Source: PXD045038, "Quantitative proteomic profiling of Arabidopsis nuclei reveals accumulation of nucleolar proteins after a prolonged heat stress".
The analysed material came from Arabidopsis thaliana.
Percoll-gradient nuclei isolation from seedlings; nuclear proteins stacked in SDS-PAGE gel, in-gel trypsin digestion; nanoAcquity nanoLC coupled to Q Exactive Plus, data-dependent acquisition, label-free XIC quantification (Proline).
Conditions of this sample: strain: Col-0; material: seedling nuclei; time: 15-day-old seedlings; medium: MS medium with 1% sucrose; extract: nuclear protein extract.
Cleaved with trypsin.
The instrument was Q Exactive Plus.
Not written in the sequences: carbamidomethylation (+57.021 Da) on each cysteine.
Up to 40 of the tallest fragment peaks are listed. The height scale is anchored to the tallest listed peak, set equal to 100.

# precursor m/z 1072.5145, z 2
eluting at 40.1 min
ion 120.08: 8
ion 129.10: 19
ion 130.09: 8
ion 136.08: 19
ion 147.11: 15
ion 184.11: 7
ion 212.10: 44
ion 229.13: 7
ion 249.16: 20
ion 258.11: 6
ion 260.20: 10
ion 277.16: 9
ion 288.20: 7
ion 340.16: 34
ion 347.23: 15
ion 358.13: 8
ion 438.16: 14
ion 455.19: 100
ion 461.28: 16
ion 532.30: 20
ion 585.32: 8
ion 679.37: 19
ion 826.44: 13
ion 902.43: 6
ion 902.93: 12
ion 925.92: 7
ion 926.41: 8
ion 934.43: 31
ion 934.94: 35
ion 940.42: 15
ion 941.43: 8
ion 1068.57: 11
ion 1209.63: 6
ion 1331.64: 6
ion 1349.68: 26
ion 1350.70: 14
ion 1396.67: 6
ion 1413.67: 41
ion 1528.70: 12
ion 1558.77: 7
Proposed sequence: LYPNQDPTM(ox)NQFFANSLK
Chance of being right: 99%
Modifications: oxidation on M9; Chemical formula: C96H142N24O30S; Calculated monoisotopic mass: 2143.0044 Da; Matched intensity: 63%; Bond coverage: 11 of 17; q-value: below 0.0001; Order not fixed by the main ion series: L1-Y2, P3-Q5, P7-M9, N10-Q11
Matched peaks: internal PN at 212.10, y12 at 1413.67, internal PNQ at 340.16, y16^2+ at 934.43, y12-64 at 1349.68, y5 at 532.30, a2 at 249.16, y6 at 679.37, y1-18 at 129.10, Y immonium at 136.08, y4 at 461.28, y1 at 147.11, y3 at 347.23, y7 at 826.44, y16-64^2+ M+1 at 902.93, y13 at 1528.70, y9 at 1068.57, y2 at 260.20, b2 at 277.16, F immonium at 120.08, y1-17 at 130.09, y16-17^2+ at 925.92, internal PN-28 at 184.11, y12-17 at 1396.67, y16-64^2+ at 902.43